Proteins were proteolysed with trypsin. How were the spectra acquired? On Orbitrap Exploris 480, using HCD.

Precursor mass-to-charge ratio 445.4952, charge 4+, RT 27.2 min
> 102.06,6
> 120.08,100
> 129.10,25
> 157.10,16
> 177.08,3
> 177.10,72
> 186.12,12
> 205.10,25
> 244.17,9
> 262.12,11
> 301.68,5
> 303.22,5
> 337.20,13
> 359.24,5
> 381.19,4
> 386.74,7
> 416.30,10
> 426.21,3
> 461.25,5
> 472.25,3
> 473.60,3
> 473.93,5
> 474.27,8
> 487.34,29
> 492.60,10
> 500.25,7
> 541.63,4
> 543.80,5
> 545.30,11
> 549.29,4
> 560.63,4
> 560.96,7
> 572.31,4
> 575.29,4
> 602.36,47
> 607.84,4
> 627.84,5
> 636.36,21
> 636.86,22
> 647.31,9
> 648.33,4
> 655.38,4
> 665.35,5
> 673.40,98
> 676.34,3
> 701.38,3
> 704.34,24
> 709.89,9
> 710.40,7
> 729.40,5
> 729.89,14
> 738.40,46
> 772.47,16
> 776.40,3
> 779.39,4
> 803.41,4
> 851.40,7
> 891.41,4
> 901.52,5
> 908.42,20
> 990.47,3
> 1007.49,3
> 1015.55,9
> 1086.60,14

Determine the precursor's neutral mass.
The expression (m/z − 1.00728) × 4 evaluates to 1777.952 Da.

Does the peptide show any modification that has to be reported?
No, nothing to report.

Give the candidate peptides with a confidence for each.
{"VGFGFGKANEVADAIRK": "99%"}

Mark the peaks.
102.06 = E immonium; 120.08 = F immonium; 129.10 = a2+; 157.10 = b2+; 177.10 = GF-CO internal; 186.12 = GK internal; 205.10 = GF internal; 244.17 = y4++; 262.12 = GFG internal; 301.68 = y5++; 303.22 = y2+; 337.20 = y6++; 386.74 = y7++; 416.30 = y3+; 473.60 = y13+++; 473.93 = y13+++ M+1; 474.27 = y13+++ M+2; 487.34 = y4+; 492.60 = y14+++; 541.63 = y15+++; 543.80 = y10++; 560.63 = y16+++; 560.96 = y16+++ M+1; 602.36 = y5+; 607.84 = y11++; 627.84 = y12-NH3++; 636.36 = y12++; 636.86 = y12++ M+1; 655.38 = y6-H2O+; 673.40 = y6+; 676.34 = b7-NH3+; 701.38 = y13-NH3++; 709.89 = y13++; 729.40 = y14-H2O++; 729.89 = y14-NH3++; 738.40 = y14++; 772.47 = y7+; 901.52 = y8+; 990.47 = b10-NH3+; 1007.49 = b10+; 1015.55 = y9+; 1086.60 = y10+

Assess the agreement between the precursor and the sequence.
Compared with the calculated m/z (445.4942), the error amounts to +2.3 ppm.